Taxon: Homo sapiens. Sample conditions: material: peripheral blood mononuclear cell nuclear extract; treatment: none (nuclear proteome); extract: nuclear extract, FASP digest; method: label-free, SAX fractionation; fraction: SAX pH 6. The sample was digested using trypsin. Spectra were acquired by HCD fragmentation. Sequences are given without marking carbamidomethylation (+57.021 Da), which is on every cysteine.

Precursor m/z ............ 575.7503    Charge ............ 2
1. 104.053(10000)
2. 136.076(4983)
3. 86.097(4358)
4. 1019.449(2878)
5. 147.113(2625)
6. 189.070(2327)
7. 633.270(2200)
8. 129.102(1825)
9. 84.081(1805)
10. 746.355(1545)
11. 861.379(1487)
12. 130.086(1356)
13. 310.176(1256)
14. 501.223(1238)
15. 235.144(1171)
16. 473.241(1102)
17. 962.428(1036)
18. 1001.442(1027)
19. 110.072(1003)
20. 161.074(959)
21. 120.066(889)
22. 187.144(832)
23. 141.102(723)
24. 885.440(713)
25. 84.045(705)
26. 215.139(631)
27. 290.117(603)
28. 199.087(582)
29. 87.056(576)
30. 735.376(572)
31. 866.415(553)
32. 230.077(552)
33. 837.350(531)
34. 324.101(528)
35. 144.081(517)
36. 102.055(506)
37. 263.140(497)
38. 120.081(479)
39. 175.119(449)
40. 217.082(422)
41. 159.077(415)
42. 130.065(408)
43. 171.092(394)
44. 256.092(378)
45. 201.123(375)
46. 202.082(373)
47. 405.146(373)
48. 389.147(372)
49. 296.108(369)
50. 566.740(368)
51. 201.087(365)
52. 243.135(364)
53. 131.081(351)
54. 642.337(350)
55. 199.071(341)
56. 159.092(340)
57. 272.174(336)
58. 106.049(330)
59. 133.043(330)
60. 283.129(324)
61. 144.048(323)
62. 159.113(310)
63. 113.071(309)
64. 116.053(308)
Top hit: MGTDICYYK (99%)
Modified residues: only the fixed ones | Error: +2.2 ppm | Intensity explained: 73% | Cleavages seen: 8 of 8 | Protein: Cytosolic carboxypeptidase 1 (AGTPBP1, Q9UPW5) | Residues: 800-808 | Species: Homo sapiens | Neutral mass: 1149.486 Da | Order taken from the database: none
Annotation:
104.053,imm M
136.076,imm Y
86.097,imm L/I
1019.449,y8
147.113,y1
189.070,b2
633.270,y4
129.102,y1-H2O
84.081,imm K-NH3
746.355,y5
861.379,y6
130.086,y1-NH3
310.176,y2
501.223,y8-H2O++
473.241,y3
962.428,y7
1001.442,y8-H2O
161.074,a2
290.117,b3
324.101,internal CY
217.082,internal TD
159.077,internal GT
405.146,b4
389.147,internal DIC
296.108,internal CY-CO
566.740,precursor-H2O++
131.081,internal GT-CO
199.071,internal TD-H2O
133.043,imm C(cam)